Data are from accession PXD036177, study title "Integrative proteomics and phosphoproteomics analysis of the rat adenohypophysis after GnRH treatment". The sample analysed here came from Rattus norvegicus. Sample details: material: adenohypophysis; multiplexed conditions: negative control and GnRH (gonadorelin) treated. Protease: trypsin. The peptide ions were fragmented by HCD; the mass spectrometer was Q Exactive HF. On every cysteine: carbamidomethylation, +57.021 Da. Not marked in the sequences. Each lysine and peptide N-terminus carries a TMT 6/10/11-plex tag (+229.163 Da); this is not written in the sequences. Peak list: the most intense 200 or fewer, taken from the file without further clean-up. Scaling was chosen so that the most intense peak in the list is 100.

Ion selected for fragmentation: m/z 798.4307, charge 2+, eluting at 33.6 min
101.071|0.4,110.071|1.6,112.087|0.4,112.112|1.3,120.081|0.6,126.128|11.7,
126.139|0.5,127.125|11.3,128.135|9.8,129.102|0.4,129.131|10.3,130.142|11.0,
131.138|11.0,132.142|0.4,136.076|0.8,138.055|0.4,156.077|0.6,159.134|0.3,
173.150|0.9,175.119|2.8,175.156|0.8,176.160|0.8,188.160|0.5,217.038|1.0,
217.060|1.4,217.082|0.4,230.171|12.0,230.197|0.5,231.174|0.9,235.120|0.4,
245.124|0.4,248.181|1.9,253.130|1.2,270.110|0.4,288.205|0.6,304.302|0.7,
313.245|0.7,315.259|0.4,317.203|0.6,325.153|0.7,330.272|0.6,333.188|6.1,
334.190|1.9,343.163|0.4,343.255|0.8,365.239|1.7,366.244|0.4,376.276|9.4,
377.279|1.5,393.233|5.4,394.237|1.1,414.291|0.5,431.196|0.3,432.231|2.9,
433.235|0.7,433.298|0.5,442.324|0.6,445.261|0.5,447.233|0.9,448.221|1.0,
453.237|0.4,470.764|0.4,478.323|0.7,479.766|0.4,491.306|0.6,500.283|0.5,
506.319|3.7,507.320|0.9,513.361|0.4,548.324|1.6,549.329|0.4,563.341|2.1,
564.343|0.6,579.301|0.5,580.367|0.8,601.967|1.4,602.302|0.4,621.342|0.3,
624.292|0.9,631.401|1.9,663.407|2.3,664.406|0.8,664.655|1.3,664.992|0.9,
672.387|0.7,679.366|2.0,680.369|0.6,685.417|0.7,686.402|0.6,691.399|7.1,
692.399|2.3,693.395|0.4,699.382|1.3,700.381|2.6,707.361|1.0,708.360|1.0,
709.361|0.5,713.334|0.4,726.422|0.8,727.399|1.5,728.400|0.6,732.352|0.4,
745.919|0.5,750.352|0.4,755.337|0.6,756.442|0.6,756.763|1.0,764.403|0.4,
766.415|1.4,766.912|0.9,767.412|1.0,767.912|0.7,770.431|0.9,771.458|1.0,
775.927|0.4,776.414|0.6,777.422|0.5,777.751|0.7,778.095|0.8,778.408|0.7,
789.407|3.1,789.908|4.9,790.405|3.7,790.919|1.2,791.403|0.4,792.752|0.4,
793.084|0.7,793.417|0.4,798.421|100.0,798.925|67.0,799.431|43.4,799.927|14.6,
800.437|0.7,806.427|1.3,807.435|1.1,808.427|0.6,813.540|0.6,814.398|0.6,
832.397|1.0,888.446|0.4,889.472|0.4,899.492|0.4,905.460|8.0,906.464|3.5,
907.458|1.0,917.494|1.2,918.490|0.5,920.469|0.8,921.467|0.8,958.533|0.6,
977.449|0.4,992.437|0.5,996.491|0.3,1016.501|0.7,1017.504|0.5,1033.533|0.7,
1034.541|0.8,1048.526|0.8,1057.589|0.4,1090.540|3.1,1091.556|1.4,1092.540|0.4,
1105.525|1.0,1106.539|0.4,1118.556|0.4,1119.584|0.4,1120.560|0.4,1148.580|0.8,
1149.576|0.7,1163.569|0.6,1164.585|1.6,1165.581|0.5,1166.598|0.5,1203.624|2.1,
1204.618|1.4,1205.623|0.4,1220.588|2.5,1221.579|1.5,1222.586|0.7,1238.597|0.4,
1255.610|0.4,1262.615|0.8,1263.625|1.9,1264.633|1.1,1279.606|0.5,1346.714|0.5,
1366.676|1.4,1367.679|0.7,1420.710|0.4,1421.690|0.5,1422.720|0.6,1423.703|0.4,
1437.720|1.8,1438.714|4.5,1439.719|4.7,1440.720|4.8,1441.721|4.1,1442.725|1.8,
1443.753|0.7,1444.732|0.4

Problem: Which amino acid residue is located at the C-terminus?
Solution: Lysine [K].

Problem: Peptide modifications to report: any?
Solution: No modifications to list.

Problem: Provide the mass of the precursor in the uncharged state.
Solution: M = (m/z − 1.00728) × 2 = 1594.847 Da.

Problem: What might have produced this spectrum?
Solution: YLGQPEMGDK
Chance of being right: 99%

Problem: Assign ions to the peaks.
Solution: 376.28 is y1 +K; 491.31 is y2 +D; 548.32 is y3 +G; 679.37 is y4 +M; 905.46 is y6 +PE; 453.24 is y6++; 1033.53 is y7 +Q; 1090.54 is y8 +G; 1203.62 is y9 +L; 393.23 is b1 +Y; 506.32 is b2 +L; 563.34 is b3 +G; 691.40 is b4 +Q; 917.49 is b6 +PE; 1048.53 is b7 +M; 1220.59 is b9 +GD; 888.45 is y6-NH3; 1016.50 is y7-NH3; 770.43 is b5-H2O; 899.49 is b6-H2O; 365.24 is a1; 478.32 is a2; 663.41 is a4; 789.91 is p-NH3++; 101.07 is imm Q; 136.08 is imm Y; 230.17 is whole tag; 126.13 is reporter; 127.13 is reporter; 128.14 is reporter; 129.13 is reporter; 130.14 is reporter; 131.14 is reporter; 132.14 is reporter iso1; 231.17 is whole tag iso1; 366.24 is a1 iso1; 377.28 is y1 iso1; 394.24 is b1 iso1; 507.32 is b2 iso1; 549.33 is y3 iso1; 564.34 is b3 iso1; 664.41 is a4 iso1; 680.37 is y4 iso1; 692.40 is b4 iso1; 790.41 is p-NH3++ iso1; 906.46 is y6 iso1; 918.49 is b6 iso1; 1017.50 is y7-NH3 iso1; 1034.54 is y7 iso1; 1204.62 is y9 iso1; 1205.62 is y9 iso2

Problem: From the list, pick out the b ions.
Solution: b1, b2, b3, b4, b6, b7 and b9.

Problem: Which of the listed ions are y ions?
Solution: y1, y2, y3, y4, y6, y7, y8 and y9.

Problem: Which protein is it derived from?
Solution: Mediator of RNA polymerase II transcription subunit 18 (Med18, B0BN39), residues 87 to 96.

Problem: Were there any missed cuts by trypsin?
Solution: There are none.